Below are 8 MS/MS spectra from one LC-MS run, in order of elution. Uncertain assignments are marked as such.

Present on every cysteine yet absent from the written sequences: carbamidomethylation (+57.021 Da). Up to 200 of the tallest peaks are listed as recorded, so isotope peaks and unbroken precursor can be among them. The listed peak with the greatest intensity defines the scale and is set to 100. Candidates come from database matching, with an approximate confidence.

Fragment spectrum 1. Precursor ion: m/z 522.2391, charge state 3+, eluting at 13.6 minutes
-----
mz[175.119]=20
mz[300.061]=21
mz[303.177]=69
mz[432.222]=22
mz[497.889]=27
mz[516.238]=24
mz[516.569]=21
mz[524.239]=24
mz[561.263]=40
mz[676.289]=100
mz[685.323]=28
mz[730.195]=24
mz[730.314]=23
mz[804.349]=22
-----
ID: QM(+15.99)K(+114.04)DKQDEEQR
How sure: 0.75
Not ruled out: QM(+15.99)KDK(+114.04)QDEEQR 0.20
Localization is not certain.
Protein: Calreticulin (Calr, P14211)
Location: 356-366
Precursor neutral mass: 1563.695 Da
Marked peaks (first sequence): y1 at 175.119, y2 at 303.177, y3 at 432.222, precursor-H2O+++ at 516.238, precursor-H2O+++ iso1 at 516.569, y8++ at 524.239, y4 at 561.263, y5 at 676.289, y6 at 804.349

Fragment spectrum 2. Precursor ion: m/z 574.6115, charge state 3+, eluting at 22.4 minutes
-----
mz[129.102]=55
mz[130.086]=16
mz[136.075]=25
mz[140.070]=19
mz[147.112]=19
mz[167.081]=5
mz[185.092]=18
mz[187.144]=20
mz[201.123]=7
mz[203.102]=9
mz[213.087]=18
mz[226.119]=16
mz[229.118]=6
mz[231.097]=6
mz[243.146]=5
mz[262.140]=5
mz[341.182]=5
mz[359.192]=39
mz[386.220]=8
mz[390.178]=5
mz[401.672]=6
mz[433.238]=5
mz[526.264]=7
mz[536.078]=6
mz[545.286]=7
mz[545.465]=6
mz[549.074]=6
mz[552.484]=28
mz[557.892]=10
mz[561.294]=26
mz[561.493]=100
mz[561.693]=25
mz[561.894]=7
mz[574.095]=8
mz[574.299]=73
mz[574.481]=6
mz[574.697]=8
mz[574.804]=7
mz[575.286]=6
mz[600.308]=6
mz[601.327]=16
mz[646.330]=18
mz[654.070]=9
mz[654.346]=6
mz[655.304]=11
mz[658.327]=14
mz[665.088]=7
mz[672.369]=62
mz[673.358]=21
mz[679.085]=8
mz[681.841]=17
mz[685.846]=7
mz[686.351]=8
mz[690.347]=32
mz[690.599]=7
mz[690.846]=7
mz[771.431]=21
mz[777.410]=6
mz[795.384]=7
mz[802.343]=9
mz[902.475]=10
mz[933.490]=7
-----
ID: ETEAK(+114.04)M(+15.99)MVANKPDK
How sure: 0.95
Not ruled out: none close
Monoisotopic mass: 1720.8124 Da
Intensity explained: 37%
Backbone bonds with an ion: 10 of 13
Protein: Sorting nexin-2 (Snx2, Q9CWK8)
Location: 429-442
Precursor neutral mass: 1720.813 Da
Order taken from the database: E1-T2, K5-M6, N10-K11
Marked peaks: y1-H2O at 129.102, y1-NH3 at 130.086, y1 at 147.112, a2 at 203.102, b2-H2O at 213.087, b2 at 231.097, y2 at 262.140, y3-H2O at 341.182, y3 at 359.192, y7++ at 386.220, b6-H2O++ at 401.672, y5 at 601.327, y10++ at 646.330, y6-H2O at 654.346, b5-H2O at 655.304, y6 at 672.369, y11++ at 681.841, y7 at 771.431, b6-H2O at 802.343, y8 at 902.475

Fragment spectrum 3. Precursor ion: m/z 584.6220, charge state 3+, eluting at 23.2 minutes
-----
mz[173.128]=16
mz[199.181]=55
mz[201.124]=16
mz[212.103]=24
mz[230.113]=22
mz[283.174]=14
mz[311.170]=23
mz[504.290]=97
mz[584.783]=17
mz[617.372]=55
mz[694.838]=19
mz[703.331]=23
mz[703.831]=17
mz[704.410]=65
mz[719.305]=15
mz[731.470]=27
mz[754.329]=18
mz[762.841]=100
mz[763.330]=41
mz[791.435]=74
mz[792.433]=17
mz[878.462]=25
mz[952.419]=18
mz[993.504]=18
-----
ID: AGTVQSTNDSSSLSK(+114.04)R
How sure: 0.90
Not ruled out: none close
Monoisotopic mass: 1750.8446 Da
Intensity explained: 60%
Backbone bonds with an ion: 7 of 15
Protein: tRNA wybutosine-synthesizing protein 4 (Lcmt2, Q8BYR1)
Location: 10-25
Precursor neutral mass: 1750.844 Da
Order taken from the database: A1-T3, V4-N8, S14-R16
Marked peaks: internal-TV-CO at 173.128, internal-TV at 201.124, b3-H2O at 212.103, b3 at 230.113, b4-H2O at 311.170, y3 at 504.290, y4 at 617.372, y12-H2O++ at 703.331, y12-H2O++ iso1 at 703.831, y5 at 704.410, y6 at 791.435, y6 iso1 at 792.433, y7 at 878.462, y8 at 993.504

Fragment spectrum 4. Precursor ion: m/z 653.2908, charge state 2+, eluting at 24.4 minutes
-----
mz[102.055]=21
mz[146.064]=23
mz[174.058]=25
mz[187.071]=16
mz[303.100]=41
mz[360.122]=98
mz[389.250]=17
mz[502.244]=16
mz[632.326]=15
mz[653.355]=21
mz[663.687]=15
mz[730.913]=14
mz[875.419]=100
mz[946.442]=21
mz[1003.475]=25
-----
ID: (+42.01)-MEGAGGENEK(+114.04)K
How sure: 0.70
Not ruled out: (+42.01)-MEGAGGENEKK(+114.04) 0.30
Localization is not certain.
Protein: Hypoxia-inducible factor 1-alpha (Hif1a, Q61221)
Location: 1-11
Precursor neutral mass: 1304.567 Da
Marked peaks (first sequence): imm. E at 102.055, a1 at 146.064, b1 at 174.058, internal-EG at 187.071, b2 at 303.100, b3 at 360.122, y2 at 389.250, y9++ at 502.244, y7 at 875.419, y9 at 1003.475

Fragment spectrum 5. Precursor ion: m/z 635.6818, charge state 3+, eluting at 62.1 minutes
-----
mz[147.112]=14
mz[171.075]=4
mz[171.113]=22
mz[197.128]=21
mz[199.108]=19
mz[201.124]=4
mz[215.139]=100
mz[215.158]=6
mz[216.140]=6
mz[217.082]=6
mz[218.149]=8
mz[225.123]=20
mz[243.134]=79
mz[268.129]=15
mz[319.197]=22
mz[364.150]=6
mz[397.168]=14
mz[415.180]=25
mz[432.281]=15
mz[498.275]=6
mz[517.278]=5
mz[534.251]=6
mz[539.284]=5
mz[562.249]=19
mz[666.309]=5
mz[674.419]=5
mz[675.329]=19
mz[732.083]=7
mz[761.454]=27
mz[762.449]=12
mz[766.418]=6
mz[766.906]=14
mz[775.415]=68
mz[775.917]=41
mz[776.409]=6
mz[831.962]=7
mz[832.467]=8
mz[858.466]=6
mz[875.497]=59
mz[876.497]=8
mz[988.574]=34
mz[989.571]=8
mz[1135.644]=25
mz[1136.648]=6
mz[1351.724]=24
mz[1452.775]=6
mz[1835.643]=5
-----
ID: EIIPTSEFINSK(+114.04)LTAK
How sure: 0.99
Not ruled out: none close
Monoisotopic mass: 1904.0255 Da
Intensity explained: 87%
Backbone bonds with an ion: 13 of 15
Protein: E3 ubiquitin-protein ligase TRIP12 (Trip12, G5E870)
Location: 1529-1544
Precursor neutral mass: 1904.024 Da
Order taken from the database: E1-I2, S6-E7
Marked peaks: y1 at 147.112, internal-PT-CO at 171.113, internal-PT at 199.108, y2-NH3 at 201.124, a2 at 215.139, a2 iso1 at 216.140, internal-SE at 217.082, y2 at 218.149, b2-H2O at 225.123, b2 at 243.134, y3 at 319.197, internal-SEF at 364.150, internal-PTSE at 415.180, y4 at 432.281, y13+++ at 517.278, internal-PTSEF at 562.249, y5 at 674.419, internal-PTSEFI at 675.329, y6 at 761.454, y13-H2O++ at 766.418, y13-NH3++ at 766.906, y13++ at 775.415, y13++ iso1 at 775.917, y14++ at 831.962, y14++ iso1 at 832.467, y7-NH3 at 858.466, y7 at 875.497, y7 iso1 at 876.497, y8 at 988.574, y8 iso1 at 989.571, y9 at 1135.644, y9 iso1 at 1136.648, y11 at 1351.724, y12 at 1452.775

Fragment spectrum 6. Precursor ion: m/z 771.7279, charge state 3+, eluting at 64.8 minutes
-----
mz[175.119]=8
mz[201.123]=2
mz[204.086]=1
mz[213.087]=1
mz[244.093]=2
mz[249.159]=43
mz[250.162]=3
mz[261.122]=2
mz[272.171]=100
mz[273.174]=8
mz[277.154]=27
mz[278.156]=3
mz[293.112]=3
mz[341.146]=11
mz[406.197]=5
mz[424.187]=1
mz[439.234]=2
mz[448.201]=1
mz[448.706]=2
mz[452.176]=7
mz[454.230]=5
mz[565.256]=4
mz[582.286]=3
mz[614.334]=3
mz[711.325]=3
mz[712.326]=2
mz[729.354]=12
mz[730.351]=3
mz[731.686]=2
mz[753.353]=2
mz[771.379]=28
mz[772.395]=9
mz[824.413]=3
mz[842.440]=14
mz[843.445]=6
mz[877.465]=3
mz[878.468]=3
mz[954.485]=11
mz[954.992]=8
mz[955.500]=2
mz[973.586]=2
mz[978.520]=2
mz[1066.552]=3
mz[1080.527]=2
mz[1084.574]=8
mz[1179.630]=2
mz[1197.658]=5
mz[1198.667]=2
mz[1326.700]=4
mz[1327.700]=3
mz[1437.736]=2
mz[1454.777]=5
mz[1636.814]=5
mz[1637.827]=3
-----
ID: LYEPDQLQELK(+114.04)IDNLDPR
How sure: 0.99
Not ruled out: none close
Monoisotopic mass: 2312.1648 Da
Intensity explained: 74%
Backbone bonds with an ion: 9 of 17
Protein: Constitutive coactivator of PPAR-gamma-like protein 1 (FAM120A, Q6A0A9)
Location: 746-763
Precursor neutral mass: 2312.162 Da
Order taken from the database: L1-Y2, P4-Q8, D13-D16
Marked peaks: y1 at 175.119, internal-PD at 213.087, internal-DQ at 244.093, a2 at 249.159, a2 iso1 at 250.162, y2 at 272.171, y2 iso1 at 273.174, b2 at 277.154, b2 iso1 at 278.156, internal-YE at 293.112, internal-PDQ at 341.146, b3 at 406.197, internal-PDQL at 454.230, internal-PDQLQ at 582.286, y6 at 729.354, y6 iso1 at 730.351, y7 at 842.440, y7 iso1 at 843.445, y15++ at 954.485, y15++ iso1 at 954.992, y15++ iso2 at 955.500, y8 at 1084.574, y9 at 1197.658, y9 iso1 at 1198.667, y10 at 1326.700, y10 iso1 at 1327.700, y11-NH3 at 1437.736

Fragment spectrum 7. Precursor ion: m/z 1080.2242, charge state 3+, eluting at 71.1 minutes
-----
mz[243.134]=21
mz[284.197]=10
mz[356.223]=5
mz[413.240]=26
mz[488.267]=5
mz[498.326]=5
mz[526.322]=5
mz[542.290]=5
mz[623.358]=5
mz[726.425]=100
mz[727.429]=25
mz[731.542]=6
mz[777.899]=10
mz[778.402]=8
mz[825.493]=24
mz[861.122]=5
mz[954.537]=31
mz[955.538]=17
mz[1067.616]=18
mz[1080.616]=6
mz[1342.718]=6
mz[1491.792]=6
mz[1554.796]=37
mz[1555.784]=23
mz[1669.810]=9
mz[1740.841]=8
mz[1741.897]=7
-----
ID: GILEINETSSVLK(+114.04)ADPDQM(+15.99)IEVPNNIIR
How sure: 0.90
Not ruled out: none close
Monoisotopic mass: 3237.6551 Da
Intensity explained: 84%
Backbone bonds with an ion: 11 of 27
Protein: Myeloid cell nuclear differentiation antigen-like protein (Mndal, D0QMC3)
Location: 379-406
Precursor neutral mass: 3237.651 Da
Order taken from the database: G1-L3, N6-K13, P16-D17, Q18-M19, P23-R28
Marked peaks: internal-LE at 243.134, b3 at 284.197, b4 at 413.240, a5 at 498.326, b5 at 526.322, internal-LK(+114.04)AD at 542.290, y6 at 726.425, y6 iso1 at 727.429, y13++ at 777.899, y13++ iso1 at 778.402, y7 at 825.493, y8 at 954.537, y8 iso1 at 955.538, y9 at 1067.616, y11 at 1342.718, y13 at 1554.796, y14 at 1669.810, y15 at 1740.841

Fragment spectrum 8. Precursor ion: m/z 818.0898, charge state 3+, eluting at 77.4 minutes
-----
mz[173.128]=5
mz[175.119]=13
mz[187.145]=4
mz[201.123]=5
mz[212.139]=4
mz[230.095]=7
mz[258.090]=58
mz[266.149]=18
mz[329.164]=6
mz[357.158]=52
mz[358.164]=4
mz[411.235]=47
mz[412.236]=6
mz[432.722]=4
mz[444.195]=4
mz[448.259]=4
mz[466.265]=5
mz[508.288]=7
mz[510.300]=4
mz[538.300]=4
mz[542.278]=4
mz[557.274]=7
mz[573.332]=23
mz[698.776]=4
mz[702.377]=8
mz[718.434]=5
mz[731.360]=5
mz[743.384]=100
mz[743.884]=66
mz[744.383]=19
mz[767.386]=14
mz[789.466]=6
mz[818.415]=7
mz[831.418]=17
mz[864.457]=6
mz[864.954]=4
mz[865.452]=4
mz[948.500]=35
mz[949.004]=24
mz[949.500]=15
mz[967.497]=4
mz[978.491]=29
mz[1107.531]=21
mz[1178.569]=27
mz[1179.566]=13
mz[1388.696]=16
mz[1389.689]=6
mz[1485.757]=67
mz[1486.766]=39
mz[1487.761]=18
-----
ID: LSPCVPAK(+114.04)PPLAEFEEGLLDR
How sure: 0.99
Not ruled out: none close
Monoisotopic mass: 2451.2468 Da
Intensity explained: 90%
Backbone bonds with an ion: 12 of 20
Protein: NGFI-A-binding protein 2 (Nab2, Q61127)
Location: 478-498
Precursor neutral mass: 2451.248 Da
Order taken from the database: L1-S2, P3-V5, P6-A7, P10-L11, G17-D20
Marked peaks: a2 at 173.128, y1 at 175.119, b2 at 201.123, internal-PC-CO at 230.095, internal-PC at 258.090, internal-PCV at 357.158, internal-PCV iso1 at 358.164, internal-PAK(+114.04) at 411.235, internal-PAK(+114.04) iso1 at 412.236, internal-PAK(+114.04)P at 508.288, internal-VPAK(+114.04) at 510.300, b5 at 557.274, y5 at 573.332, y6 at 702.377, y13++ at 743.384, y13++ iso1 at 743.884, y13++ iso2 at 744.383, internal-PCVPAK(+114.04) at 767.386, y7 at 831.418, y14++ at 864.457, y14++ iso1 at 864.954, y14++ iso2 at 865.452, y16++ at 948.500, y16++ iso1 at 949.004, y16++ iso2 at 949.500, b8 at 967.497, y8 at 978.491, y9 at 1107.531, y10 at 1178.569, y10 iso1 at 1179.566, y12 at 1388.696, y12 iso1 at 1389.689, y13 at 1485.757, y13 iso1 at 1486.766, y13 iso2 at 1487.761

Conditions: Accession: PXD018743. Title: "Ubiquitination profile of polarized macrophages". Source organism: Mus musculus. The sample: material: macrophages; treatment: vehicle (PBS); extract: K-ε-GG ubiquitin remnant peptide enrichment. Protease: trypsin. Fragment spectra were generated by HCD and measured on Q Exactive.